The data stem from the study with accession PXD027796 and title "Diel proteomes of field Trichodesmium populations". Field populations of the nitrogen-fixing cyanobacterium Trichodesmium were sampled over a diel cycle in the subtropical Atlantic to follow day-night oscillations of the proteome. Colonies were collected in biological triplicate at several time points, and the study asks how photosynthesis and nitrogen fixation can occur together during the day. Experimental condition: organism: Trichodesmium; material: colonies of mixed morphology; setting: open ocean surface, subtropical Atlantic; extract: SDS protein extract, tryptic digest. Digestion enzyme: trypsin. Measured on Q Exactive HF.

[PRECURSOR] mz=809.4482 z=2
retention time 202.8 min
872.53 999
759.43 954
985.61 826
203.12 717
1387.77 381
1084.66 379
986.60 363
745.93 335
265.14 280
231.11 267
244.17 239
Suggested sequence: MVSSEVLLSLLEAAR (prob. 90%)
PTMs: none
Chemical formula: C70H124N18O23S
Precursor mass error: +0.7 ppm
Matched intensity: 79%
Bonds covered: 5 of 14
Stretches of unproven order: M1-V2, S3-E5, S9-R15
Peak annotations: y8 872.53, y7 759.43, y9 985.61, a2 203.12, y13 1387.77, y10 1084.66, b2 231.11